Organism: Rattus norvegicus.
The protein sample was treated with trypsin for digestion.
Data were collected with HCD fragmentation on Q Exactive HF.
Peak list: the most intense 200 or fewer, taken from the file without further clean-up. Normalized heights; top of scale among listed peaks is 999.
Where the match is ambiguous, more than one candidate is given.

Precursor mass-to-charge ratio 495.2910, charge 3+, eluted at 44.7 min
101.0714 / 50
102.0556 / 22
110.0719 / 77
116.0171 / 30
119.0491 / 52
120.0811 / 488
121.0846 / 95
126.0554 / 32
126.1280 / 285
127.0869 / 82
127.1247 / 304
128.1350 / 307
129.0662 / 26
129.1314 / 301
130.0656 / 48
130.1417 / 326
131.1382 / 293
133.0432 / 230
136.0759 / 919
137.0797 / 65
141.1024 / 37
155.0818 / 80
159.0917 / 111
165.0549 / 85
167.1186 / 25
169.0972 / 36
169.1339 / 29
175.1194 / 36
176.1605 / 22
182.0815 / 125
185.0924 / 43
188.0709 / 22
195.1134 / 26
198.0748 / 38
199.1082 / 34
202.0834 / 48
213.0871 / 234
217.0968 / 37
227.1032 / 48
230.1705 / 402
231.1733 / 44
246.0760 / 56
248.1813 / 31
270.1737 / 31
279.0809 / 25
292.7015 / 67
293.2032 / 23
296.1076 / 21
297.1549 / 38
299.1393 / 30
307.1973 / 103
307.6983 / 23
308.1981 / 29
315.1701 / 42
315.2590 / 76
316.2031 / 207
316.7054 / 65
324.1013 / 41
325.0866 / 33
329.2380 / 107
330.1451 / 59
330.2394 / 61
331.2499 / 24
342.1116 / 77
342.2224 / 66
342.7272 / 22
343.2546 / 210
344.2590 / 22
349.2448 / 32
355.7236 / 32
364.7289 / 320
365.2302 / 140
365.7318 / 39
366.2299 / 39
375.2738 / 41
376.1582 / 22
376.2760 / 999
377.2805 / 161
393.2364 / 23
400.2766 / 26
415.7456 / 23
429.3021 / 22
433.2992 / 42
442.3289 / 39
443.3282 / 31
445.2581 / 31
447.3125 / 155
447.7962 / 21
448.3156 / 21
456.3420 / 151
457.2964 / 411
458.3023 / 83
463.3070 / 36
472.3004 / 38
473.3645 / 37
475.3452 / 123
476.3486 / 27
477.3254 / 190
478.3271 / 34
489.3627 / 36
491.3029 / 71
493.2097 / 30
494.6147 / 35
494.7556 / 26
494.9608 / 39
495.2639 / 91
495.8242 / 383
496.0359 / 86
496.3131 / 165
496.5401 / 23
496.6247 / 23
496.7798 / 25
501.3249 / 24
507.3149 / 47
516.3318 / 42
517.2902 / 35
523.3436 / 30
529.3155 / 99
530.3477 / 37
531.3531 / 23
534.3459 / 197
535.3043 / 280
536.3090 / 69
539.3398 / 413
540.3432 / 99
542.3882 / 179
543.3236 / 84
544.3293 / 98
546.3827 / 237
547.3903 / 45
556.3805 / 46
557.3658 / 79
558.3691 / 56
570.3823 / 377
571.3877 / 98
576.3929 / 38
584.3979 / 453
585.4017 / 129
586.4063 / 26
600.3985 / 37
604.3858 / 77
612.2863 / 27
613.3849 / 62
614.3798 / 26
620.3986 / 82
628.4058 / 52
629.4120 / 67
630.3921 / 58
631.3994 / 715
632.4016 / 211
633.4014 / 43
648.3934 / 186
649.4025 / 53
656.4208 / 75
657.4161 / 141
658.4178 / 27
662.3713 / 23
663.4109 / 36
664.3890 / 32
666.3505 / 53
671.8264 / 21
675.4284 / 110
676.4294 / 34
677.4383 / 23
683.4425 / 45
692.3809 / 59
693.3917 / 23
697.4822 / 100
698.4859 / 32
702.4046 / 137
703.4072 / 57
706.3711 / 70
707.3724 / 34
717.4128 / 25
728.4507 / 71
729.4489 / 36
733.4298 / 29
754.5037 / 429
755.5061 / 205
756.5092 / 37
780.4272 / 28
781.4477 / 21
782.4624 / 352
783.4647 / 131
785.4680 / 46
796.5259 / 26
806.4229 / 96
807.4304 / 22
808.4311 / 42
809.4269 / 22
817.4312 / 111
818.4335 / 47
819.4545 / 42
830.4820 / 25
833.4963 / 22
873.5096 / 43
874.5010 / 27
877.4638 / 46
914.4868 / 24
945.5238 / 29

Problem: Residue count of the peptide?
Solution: The peptide is 8 residues long.

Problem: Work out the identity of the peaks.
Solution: 126.1280 (tag reporter); 127.1247 (tag reporter); 128.1350 (tag reporter); 129.1314 (tag reporter); 130.1417 (tag reporter); 131.1382 (tag reporter); 136.0759 (immonium Y); 137.0797 (immonium Y+i); 230.1705 (tag ion); 231.1733 (tag ion+i); 270.1737 (y2(2+)); 315.2590 (a1); 343.2546 (b1); 344.2590 (b1+i); 376.2760 (y1); 377.2805 (y1+i); 429.3021 (a2); 457.2964 (b2); 458.3023 (b2+i); 539.3398 (y2); 540.3432 (y2+i); 542.3882 (a3); 570.3823 (b3); 571.3877 (b3+i); 702.4046 (y3); 703.4072 (y3+i); 782.4624 (b5); 783.4647 (b5+i); 817.4312 (y4); 818.4335 (y4+i); 914.4868 (y5); 945.5238 (b6)

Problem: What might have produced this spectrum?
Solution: (tmt)-LNLPDYYK(tmt), 99%
Probable co-eluting peptide: (tmt)-ILQLGPPGTK(tmt), 3+, precursor 494.65. Ions: 456.3420 (b2); 477.3254 (y2); 534.3459 (y3); 584.3979 (b3); 631.3994 (y4); 697.4822 (b4); 728.4507 (y5); 754.5037 (b5); 785.4680 (y6)